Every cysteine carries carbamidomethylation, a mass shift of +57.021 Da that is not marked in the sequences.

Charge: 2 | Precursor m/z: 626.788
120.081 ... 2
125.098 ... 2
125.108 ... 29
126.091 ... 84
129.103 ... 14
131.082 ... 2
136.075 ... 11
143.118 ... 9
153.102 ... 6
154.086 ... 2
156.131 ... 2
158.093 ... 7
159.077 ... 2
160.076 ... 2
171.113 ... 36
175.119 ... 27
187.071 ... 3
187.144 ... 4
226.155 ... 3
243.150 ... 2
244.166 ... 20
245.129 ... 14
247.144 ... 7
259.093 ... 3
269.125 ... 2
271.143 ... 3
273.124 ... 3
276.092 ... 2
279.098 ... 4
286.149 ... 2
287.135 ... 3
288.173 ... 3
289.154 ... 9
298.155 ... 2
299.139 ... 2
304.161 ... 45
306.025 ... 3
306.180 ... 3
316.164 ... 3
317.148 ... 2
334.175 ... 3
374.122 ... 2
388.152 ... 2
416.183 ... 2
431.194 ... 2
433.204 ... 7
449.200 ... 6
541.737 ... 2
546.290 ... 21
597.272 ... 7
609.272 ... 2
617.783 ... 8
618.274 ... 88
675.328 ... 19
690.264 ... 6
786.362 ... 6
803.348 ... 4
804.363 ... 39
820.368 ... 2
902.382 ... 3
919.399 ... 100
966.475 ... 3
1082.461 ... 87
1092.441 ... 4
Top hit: [Acetyl]-KYDEELEER (strong, 90%)
Mods: acetylation on the N-terminus
Calculated monoisotopic mass: 1251.5619 Da
Measured neutral mass: 1251.561 Da
Order not fixed by the main ion series: none
Peak annotations:
| m/z | ion |
|---|---|
| 919.399 | y7+ |
| 618.274 | parent-NH3++ |
| 1082.461 | y8+ |
| 304.161 | y2+ |
| 804.363 | y6+ |
| 171.113 | b1+ |
| 175.119 | y1+ |
| 546.290 | y4+ |
| 675.328 | y5+ |
| 136.075 | imm(Y) |
| 143.118 | a1+ |
| 617.783 | parent-H2O++ |
| 433.204 | y3+ |
| 158.093 | y1-NH3+ |
| 690.264 | b5-NH3+ |
| 786.362 | y6-H2O+ |
| 449.200 | b3+ |
| 803.348 | b6-NH3+ |
| 279.098 | internal YD |
| 306.180 | a2+ |
| 334.175 | b2+ |
| 287.135 | y2-NH3+ |
| 902.382 | y7-NH3+ |
| 259.093 | internal EE |
| 316.164 | b2-H2O+ |
| 431.194 | b3-H2O+ |
| 317.148 | b2-NH3+ |
| 286.149 | y2-H2O+ |
| 820.368 | b6+ |
| 541.737 | y8++ |
| 416.183 | y3-NH3+ |

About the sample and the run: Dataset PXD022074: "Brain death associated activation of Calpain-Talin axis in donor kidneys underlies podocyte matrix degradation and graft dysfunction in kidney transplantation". Taxon: Homo sapiens. Sample conditions: run type: fraction series; material: kidney cortex biopsy, pooled; fraction: gel slice 20. Protease for the digest: trypsin. The instrument used was Q Exactive HF.